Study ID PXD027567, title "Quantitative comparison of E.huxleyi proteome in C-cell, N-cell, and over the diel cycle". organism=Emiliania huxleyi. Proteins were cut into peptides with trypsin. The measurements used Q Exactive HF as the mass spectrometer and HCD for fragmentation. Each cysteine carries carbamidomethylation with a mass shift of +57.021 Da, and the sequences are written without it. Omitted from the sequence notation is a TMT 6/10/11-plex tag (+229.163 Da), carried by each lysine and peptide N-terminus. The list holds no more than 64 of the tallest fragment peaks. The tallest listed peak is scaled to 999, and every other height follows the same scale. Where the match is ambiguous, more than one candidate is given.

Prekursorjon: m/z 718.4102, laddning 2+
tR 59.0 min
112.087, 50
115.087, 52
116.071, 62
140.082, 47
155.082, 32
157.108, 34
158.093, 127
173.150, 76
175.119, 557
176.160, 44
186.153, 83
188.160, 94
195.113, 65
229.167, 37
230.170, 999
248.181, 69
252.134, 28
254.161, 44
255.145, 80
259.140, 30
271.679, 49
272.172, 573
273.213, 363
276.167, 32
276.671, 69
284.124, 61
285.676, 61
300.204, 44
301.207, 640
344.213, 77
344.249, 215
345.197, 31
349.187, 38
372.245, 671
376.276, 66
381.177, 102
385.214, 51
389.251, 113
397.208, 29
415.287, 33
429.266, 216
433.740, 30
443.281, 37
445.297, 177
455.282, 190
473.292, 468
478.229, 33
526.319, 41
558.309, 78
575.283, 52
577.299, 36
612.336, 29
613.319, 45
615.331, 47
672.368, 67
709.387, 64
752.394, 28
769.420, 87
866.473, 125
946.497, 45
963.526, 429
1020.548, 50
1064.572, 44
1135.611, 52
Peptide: AATPPPPGELTR
Confidence: secure
Elemental formula: C61[13C]4H107N16[15N]O19
Error: +1.7 ppm
Share of listed intensity explained: 72%
Order taken from the database: P7-E9
Peak labels: 112.087 imm(R-NH3) | 155.082 int PG | 157.108 y1-H2O+ | 158.093 y1-NH3+ | 175.119 y1+ | 195.113 int PP | 230.170 cleaved tag | 252.134 int PPG | 259.140 y2-NH3+ | 273.213 a1+ | 276.167 y2+ | 284.124 int PGE | 301.207 b1+ | 344.249 a2+ | 349.187 int PPPG | 372.245 b2+ | 381.177 int PPGE | 385.214 y7++ | 389.251 y3+ | 397.208 int PGEL | 433.740 y8++ | 445.297 a3+ | 455.282 b3-H2O+ | 473.292 b3+ | 478.229 int PPPGE | 575.283 int PPPPGE | 672.368 y6+ | 752.394 y7-NH3+ | 769.420 y7+ | 866.473 y8+ | 946.497 y9-NH3+ | 963.526 y9+ | 1064.572 y10+ | 1135.611 y11+